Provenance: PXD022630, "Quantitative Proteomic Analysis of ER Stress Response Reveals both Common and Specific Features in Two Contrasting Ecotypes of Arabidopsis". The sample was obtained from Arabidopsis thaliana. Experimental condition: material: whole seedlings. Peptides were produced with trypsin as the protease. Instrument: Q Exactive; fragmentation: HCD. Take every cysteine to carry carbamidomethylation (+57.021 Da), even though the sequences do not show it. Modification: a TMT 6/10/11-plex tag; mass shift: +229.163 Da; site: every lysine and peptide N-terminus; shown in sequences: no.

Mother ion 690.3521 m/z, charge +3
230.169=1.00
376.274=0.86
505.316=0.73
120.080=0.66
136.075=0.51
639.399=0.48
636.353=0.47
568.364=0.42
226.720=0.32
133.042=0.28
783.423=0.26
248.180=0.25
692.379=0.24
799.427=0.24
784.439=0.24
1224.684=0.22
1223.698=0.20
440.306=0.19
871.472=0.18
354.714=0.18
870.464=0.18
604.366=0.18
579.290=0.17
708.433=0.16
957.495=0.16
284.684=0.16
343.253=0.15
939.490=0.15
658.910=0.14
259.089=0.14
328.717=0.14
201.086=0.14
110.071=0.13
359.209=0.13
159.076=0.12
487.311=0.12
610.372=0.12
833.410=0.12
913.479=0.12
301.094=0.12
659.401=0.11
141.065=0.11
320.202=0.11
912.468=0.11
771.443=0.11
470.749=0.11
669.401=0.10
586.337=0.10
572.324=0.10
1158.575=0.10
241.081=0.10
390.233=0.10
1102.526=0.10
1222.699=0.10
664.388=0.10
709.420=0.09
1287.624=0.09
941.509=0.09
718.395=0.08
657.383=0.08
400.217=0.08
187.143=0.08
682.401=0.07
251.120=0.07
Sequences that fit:
* PLQACASAEEFMEK, very high
Modifications: only the fixed ones | Molecular formula: C84[13C]8H147N19[15N]2O28S2 | Calculated monoisotopic mass: 2068.0375 Da | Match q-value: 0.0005 | Observed mass: 2068.034 Da
Fragment ions:
intact tag	230.169
y1	376.274
y2	505.316
imm. F	120.080
b4	639.399
y3	636.353
b3	568.364
imm. C(cam)	133.042
y4	783.423
b5	799.427
y4 iso1	784.439
b2	440.306
b6 iso1	871.472
b6	870.464
b7	957.495
b7-H2O	939.490
y2-H2O	487.311
y5 iso1	913.479
y5	912.468
a5	771.443